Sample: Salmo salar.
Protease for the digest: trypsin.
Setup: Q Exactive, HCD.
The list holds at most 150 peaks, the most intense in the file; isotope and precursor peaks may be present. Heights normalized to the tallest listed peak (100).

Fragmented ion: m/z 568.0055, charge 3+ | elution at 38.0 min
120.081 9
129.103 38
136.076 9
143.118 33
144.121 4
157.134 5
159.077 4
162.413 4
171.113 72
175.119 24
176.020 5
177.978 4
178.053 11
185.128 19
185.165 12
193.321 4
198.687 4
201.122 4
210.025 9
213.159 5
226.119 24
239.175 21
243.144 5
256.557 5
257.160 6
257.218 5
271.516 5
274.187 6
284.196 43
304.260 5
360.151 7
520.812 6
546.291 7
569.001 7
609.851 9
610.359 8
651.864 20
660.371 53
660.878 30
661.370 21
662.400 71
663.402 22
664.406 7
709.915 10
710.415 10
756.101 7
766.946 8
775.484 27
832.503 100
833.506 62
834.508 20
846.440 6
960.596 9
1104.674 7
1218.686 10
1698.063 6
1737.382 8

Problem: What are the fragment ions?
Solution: y(1) = 175.119, y(2) = 274.187, y(6) = 662.400, y(7) = 775.484, y(8) = 832.503, y(9) = 960.596, y(12) = 1218.686, y(12)++ = 609.851, y(13)++ = 660.371, y(14)++ = 709.915, b(2) = 171.113, b(3) = 284.196, b(11)++ = 520.812, y(2)-NH3 = 257.160, y(13)-NH3++ = 651.864, a(2) = 143.118, internal AL-CO = 157.134, internal TG = 159.077, internal AL = 185.128, internal LV-CO = 185.165, internal VT = 201.122, internal LV = 213.159, internal NK = 243.144, internal TGSN = 360.151, immonium F = 120.081, a(2) isotope = 144.121, y(13)++ isotope = 660.878, y(6) isotope = 663.402, y(6) 2nd isotope = 664.406, y(14)++ isotope = 710.415, y(8) isotope = 833.506, y(8) 2nd isotope = 834.508

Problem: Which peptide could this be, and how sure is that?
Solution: VALVTGSNKGIGFAIVR, firm, 99%

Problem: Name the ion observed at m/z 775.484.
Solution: What appears at m/z 775.484 is y(7), namely the last 7 residues (IGFAIVR), charge 1+.